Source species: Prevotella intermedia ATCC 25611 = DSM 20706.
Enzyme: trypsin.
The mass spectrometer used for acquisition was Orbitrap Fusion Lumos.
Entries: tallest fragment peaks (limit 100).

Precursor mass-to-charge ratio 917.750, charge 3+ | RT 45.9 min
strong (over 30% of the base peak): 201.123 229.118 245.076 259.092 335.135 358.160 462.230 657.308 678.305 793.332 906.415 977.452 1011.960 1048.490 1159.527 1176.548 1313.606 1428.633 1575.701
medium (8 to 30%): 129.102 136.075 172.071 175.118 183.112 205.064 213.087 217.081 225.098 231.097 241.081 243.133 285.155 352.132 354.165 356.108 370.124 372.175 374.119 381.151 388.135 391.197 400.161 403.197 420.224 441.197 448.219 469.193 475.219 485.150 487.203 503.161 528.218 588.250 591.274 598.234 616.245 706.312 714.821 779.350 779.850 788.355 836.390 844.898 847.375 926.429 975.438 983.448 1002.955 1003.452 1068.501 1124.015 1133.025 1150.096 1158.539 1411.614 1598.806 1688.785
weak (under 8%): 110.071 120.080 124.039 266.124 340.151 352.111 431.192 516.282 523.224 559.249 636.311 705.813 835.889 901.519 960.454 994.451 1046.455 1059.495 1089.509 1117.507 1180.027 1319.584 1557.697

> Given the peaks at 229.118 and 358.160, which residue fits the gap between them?
The interval measures 129.042 and matches glutamate (E), residue mass 129.043.

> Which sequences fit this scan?
LDEEELGNYLFDHQAALDSEGTER
Probability: 99%

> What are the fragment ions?
110.071 imm(H), 120.080 imm(F), 136.075 imm(Y), 172.071 int(GN), 175.118 y1, 201.123 a2, 213.087 int(TE-H2O), 217.081 int(SE), 229.118 b2, 231.097 int(TE), 241.081 int(EE-H2O), 243.133 int(EL), 245.076 int(DE), 259.092 int(EE), 266.124 int(HQ), 285.155 int(LGN), 335.135 int(GNY), 340.151 b3-H2O, 354.165 int(EEL-H2O), 356.108 int(DEE-H2O), 358.160 b3, 370.124 int(EEE-H2O), 372.175 int(EEL), 374.119 int(DEE), 381.151 int(DHQ), 388.135 int(EEE), 391.197 int(NYL), 400.161 int(FDH), 448.219 int(LGNY), 462.230 y4, 469.193 b4-H2O, 487.203 b4, 503.161 int(DEEE), 528.218 int(FDHQ), 588.250 a5, 591.274 y5, 598.234 b5-H2O, 616.245 b5, 657.308 y12²⁺, 678.305 y6, 705.813 y13-H2O²⁺, 706.312 y13-NH3²⁺, 714.821 y13²⁺, 779.350 b13-H2O²⁺, 779.850 b13-H2O²⁺ 13C, 788.355 b13²⁺, 793.332 y7, 835.889 y15-H2O²⁺, 836.390 y15-NH3²⁺, 844.898 y15²⁺, 906.415 y8, 926.429 y16²⁺, 977.452 y9, 983.448 y17²⁺, 1002.955 y18-H2O²⁺, 1003.452 y18-NH3²⁺, 1011.960 y18²⁺, 1048.490 y10, 1059.495 y19-H2O²⁺, 1068.501 y19²⁺, 1124.015 y20-H2O²⁺, 1133.025 y20²⁺, 1158.539 b10-H2O, 1176.548 b10, 1313.606 y12, 1319.584 y23²⁺, 1411.614 y13-NH3, 1428.633 y13, 1557.697 b13-H2O, 1575.701 b13, 1688.785 y15

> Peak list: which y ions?
y1, y4, y5, y6, y7, y8, y9, y10, y12, y13, y15, y16, y17, y18, y19, y20 and y23.

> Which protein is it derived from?
Uncharacterized protein (CTM59_12680, A0A2M8TI87), residues 38 to 61 (other genes whose proteins hold it: 4).

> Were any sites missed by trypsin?
No, none.

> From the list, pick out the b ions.
b2, b3, b4, b5, b10 and b13.